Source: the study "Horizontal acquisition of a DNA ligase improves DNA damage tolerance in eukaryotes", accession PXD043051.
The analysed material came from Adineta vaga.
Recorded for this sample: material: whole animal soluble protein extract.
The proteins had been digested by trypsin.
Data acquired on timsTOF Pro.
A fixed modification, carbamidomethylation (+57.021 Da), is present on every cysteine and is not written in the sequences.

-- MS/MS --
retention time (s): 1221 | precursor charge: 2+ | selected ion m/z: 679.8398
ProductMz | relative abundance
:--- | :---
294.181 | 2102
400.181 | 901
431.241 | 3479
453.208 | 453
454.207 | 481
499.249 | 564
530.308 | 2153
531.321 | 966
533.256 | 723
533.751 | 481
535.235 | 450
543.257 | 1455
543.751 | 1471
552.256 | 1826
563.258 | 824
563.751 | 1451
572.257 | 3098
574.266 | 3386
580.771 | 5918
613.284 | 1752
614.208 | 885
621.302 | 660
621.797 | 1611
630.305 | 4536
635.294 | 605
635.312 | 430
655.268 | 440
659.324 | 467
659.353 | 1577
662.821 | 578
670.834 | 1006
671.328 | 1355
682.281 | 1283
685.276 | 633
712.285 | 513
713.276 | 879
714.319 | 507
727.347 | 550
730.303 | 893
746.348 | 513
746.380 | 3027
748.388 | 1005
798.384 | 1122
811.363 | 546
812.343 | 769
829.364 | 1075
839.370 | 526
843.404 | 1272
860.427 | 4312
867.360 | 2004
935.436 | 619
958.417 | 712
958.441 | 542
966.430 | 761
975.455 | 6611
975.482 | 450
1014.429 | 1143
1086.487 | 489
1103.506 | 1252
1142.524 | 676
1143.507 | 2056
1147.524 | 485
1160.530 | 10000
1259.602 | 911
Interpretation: VVGQDNSEVHFK
Posterior probability: 99%
Alternative assignments: nothing close
Mods: none
Elemental formula: C59H91N17O20
Calculated mass: 1357.6626 Da
Share of listed intensity explained: 73%
Bonds covered: 10 of 11
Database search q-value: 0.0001
Measured neutral mass: 1357.665 Da
Residues whose order the peaks leave open: F11-K12
Peak identities: 1160.53: y(10); 975.46: y(8); 580.77: y(10)++; 630.31: y(11)++; 860.43: y(7); 431.24: y(3); 572.26: y(10)-NH3++; 746.38: y(6); 530.31: y(4); 294.18: y(2); 1143.51: y(10)-NH3; 552.26: y(9)++; 613.28: b(6); 621.80: y(11)-NH3++; 659.35: y(5); 543.75: y(9)-NH3++; 543.26: y(9)-H2O++; 671.33: precursor-NH3++; 843.40: y(7)-NH3; 1103.51: y(9); 829.36: b(8); 670.83: precursor-H2O++; 1259.60: y(11); 400.18: internal VGQD; 812.34: b(8)-NH3; 533.26: b(10)++; 958.42: y(8)-NH3; 1142.52: y(10)-H2O; 621.30: y(11)-H2O++; 499.25: b(5); 811.36: b(8)-H2O; 1086.49: y(9)-NH3; 453.21: internal SEVH